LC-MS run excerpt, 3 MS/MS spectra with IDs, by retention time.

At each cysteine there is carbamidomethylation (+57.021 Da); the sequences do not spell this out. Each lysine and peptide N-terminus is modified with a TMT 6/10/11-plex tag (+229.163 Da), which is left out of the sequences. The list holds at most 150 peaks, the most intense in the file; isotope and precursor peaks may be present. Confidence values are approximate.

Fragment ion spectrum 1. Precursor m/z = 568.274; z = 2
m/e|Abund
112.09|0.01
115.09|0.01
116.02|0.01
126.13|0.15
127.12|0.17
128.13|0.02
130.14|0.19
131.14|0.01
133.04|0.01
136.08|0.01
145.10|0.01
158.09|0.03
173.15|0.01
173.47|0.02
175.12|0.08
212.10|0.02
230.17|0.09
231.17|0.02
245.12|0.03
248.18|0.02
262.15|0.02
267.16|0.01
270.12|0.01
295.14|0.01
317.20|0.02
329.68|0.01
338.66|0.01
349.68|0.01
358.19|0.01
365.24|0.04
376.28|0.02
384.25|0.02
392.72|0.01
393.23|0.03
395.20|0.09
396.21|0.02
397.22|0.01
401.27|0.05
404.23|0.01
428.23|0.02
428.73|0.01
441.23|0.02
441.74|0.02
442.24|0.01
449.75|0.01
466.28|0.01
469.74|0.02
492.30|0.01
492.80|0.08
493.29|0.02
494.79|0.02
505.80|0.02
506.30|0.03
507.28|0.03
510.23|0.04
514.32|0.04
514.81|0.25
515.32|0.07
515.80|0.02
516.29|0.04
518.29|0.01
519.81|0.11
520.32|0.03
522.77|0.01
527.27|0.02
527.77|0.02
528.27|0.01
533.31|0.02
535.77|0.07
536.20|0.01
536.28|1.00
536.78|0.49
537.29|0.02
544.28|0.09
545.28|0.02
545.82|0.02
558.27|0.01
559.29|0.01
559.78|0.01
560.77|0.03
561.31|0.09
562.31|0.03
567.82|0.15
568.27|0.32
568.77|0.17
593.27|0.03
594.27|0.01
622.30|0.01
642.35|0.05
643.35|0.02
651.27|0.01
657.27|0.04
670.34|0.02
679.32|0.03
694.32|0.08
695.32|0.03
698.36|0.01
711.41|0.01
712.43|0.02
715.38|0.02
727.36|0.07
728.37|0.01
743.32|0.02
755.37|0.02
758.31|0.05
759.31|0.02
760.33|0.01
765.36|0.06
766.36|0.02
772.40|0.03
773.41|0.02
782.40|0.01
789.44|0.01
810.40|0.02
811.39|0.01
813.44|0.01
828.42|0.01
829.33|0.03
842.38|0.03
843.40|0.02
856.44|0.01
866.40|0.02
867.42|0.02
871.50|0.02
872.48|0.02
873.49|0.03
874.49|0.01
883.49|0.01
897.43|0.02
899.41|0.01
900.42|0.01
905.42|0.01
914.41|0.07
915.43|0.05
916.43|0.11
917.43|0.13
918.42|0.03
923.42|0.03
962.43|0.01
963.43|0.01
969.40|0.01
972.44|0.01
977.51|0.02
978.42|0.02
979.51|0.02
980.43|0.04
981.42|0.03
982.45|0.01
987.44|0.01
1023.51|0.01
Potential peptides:
  YGGYGM(ox)SR [0.90]
Protein's organism: Chlamydomonas reinhardtii
Peak labels: y1 175.12, y2 262.15, y7 743.32, b1 393.23, b3 507.28, b4 670.34, b5 727.36, y1-NH3 158.09, y2-NH3 245.12, y6-CH4SO 622.30, y7-CH4SO 679.32, b6-CH4SO 810.40, b7-CH4SO 897.43, a1 365.24, a4 642.35, precursor-CH4SO²⁺ 536.28, immonium R-NH3 112.09, immonium Y 136.08, tag ion 230.17, reporter ion 126.13, reporter ion 127.12, reporter ion 128.13, reporter ion 130.14, reporter ion 131.14, tag ion+i 231.17, precursor-CH4SO²⁺+i 536.78, a4+i 643.35

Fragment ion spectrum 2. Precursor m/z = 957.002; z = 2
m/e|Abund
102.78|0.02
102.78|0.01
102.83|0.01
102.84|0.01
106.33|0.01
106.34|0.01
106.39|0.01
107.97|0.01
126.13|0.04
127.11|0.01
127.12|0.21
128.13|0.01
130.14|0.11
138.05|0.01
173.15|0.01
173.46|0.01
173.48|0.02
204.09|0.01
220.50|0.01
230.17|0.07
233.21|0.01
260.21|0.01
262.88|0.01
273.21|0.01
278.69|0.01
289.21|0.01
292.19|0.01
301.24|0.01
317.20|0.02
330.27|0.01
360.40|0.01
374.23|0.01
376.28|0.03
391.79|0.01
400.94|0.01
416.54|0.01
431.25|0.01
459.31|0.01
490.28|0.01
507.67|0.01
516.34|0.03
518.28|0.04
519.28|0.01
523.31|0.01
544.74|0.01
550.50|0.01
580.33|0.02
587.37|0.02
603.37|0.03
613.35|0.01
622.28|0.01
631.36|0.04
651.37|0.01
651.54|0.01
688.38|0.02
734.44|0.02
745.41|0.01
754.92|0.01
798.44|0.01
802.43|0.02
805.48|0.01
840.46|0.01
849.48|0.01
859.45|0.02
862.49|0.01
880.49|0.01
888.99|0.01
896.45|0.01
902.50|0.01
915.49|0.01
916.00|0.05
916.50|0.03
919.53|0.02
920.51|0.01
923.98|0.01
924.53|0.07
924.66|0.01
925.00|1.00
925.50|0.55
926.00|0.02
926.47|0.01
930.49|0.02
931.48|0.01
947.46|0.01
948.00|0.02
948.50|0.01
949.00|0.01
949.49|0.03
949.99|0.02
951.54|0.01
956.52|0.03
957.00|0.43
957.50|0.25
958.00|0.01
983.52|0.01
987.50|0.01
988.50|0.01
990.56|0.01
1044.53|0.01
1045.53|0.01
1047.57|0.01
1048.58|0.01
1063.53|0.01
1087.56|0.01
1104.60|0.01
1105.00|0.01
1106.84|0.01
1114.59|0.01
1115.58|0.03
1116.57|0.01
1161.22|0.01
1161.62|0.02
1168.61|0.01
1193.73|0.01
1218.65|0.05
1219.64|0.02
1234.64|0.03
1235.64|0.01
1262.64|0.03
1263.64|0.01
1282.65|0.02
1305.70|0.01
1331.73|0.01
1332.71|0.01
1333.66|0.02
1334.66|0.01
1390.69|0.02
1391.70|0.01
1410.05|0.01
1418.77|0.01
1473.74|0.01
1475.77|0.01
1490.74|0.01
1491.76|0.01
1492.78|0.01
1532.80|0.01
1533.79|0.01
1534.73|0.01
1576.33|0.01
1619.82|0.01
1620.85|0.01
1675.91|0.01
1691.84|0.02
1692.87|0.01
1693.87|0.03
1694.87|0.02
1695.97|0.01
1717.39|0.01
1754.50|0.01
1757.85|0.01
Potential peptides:
  SGGSIGGGGAGGAFAGM(ox)K [0.99]
Protein's organism: Chlamydomonas reinhardtii
Peak labels: y1 376.28, y2 523.31, y3 580.33, y4 651.37, y5 798.44, y8 983.52, y11 1168.61, y13 1282.65, b1 317.20, b2 374.23, b3 431.25, b4 518.28, b5 631.36, b6 688.38, b7 745.41, b8 802.43, b9 859.45, b10 930.49, b11 987.50, b12 1044.53, b13 1115.58, b14 1262.64, b15 1333.66, b16 1390.69, y2-CH4SO 459.31, y3-CH4SO 516.34, y4-CH4SO 587.37, y5-CH4SO 734.44, y6-CH4SO 805.48, y8-CH4SO 919.53, y9-CH4SO 990.56, y10-CH4SO 1047.57, y11-CH4SO 1104.60, y12-CH4SO 1161.62, y13-CH4SO 1218.65, y14-CH4SO 1331.73, y15-CH4SO 1418.77, y16-CH4SO 1475.77, y17-CH4SO 1532.80, b5-H2O 613.35, b17-CH4SO 1473.74, a1 289.21, a4 490.28, a5 603.37, a10 902.50, a14 1234.64, precursor-CH4SO²⁺ 925.00, precursor-H2O²⁺ 948.00, precursor²⁺ 957.00, tag ion 230.17, reporter ion 126.13, reporter ion 127.12, reporter ion 128.13, reporter ion 130.14, b4+i 519.28, precursor-CH4SO²⁺+i 925.50, precursor-CH4SO²⁺+2i 926.00, precursor-H2O²⁺+i 948.50, precursor-H2O²⁺+2i 949.00, precursor²⁺+i 957.50, precursor²⁺+2i 958.00, b11+i 988.50, b12+i 1045.53, y10-CH4SO+i 1048.58, y13-CH4SO+i 1219.64, a14+i 1235.64, b14+i 1263.64, b15+i 1334.66, b16+i 1391.70

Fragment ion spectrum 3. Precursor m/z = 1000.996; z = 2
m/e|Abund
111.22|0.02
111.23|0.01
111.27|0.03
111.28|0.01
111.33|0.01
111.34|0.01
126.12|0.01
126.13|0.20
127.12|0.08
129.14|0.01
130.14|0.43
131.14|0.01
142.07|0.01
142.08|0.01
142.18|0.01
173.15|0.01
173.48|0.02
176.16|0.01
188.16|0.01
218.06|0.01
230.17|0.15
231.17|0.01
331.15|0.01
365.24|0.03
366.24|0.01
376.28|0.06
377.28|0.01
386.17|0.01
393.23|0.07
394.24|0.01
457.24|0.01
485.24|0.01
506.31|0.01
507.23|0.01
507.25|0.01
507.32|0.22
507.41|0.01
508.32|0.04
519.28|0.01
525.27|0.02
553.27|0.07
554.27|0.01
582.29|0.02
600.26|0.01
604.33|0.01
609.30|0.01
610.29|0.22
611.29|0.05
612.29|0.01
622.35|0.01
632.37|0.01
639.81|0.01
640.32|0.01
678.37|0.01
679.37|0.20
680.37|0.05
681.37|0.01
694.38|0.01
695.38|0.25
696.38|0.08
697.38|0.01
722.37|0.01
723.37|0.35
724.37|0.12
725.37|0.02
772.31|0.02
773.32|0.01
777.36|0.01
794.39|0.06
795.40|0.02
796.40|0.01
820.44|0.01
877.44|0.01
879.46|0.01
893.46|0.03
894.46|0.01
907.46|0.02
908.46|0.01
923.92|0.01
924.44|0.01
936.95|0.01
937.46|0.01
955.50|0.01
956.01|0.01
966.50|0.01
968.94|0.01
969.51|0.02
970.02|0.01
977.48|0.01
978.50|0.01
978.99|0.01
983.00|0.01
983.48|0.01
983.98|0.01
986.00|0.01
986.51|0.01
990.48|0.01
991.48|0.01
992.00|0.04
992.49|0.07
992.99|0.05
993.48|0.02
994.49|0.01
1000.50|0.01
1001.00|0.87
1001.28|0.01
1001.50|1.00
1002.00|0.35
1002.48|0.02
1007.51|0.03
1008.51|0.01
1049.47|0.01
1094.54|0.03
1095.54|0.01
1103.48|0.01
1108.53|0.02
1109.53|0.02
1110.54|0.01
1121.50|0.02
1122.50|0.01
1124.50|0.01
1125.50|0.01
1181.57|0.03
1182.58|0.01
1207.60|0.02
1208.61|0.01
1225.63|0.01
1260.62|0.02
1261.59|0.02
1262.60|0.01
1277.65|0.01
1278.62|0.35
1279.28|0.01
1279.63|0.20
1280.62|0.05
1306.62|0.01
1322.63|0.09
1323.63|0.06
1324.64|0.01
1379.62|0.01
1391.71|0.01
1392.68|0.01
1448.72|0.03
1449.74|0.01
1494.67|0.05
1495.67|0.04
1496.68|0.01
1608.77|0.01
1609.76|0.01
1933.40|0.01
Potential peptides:
  YCGIPSSNVDGDMK [0.99]
Protein's organism: Chlamydomonas reinhardtii
Peak labels: y1 376.28, y2 507.32, y3 622.35, y4 679.37, y5 794.39, y6 893.46, y7 1007.51, y8 1094.54, y9 1181.57, y10 1278.62, y10²⁺ 639.81, y11 1391.71, y12 1448.72, y13 1608.77, b1 393.23, b2 553.27, b3 610.29, b4 723.37, b8 1108.53, b9 1207.60, b10 1322.63, b12 1494.67, y3-H2O 604.33, y5-NH3 777.36, y7-NH3 990.48, y10-H2O 1260.62, y10-NH3 1261.59, a1 365.24, a2 525.27, a3 582.29, a4 695.38, precursor-H2O²⁺ 992.00, precursor-NH3²⁺ 992.49, precursor²⁺ 1001.00, internal CG 218.06, internal CGI 331.15, internal PSSN 386.17, internal PSSNV 485.24, internal PSSNVD 600.26, tag ion 230.17, reporter ion 126.12, reporter ion 126.13, reporter ion 127.12, reporter ion 129.14, reporter ion 130.14, reporter ion 131.14, tag ion+i 231.17, y1+i 377.28, b1+i 394.24, y2+i 508.32, b2+i 554.27, b3+i 611.29, b3+2i 612.29, y10²⁺+i 640.32, y4+i 680.37, y4+2i 681.37, a4+i 696.38, a4+2i 697.38, b4+i 724.37, b4+2i 725.37, y5+i 795.40, y5+2i 796.40, y7-NH3+i 991.48, precursor-NH3²⁺+i 992.99, precursor²⁺+i 1001.50, precursor²⁺+2i 1002.00, y7+i 1008.51, y8+i 1095.54, b8+i 1109.53, y9+i 1182.58, y10-NH3+i 1262.60, y10+i 1279.63, y10+2i 1280.62, b10+i 1323.63, y12+i 1449.74, b12+i 1495.67, b12+2i 1496.68

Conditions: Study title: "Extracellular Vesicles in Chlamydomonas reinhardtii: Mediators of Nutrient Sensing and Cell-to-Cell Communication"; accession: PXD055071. Taxonomy: Chlamydomonas reinhardtii. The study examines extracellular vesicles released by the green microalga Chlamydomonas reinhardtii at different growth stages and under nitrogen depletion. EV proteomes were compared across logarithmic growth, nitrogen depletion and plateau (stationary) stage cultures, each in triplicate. Conditions of this sample: material: extracellular vesicles from culture medium. Peptides were produced with trypsin as the protease. Instrument and fragmentation method: Orbitrap Fusion, HCD.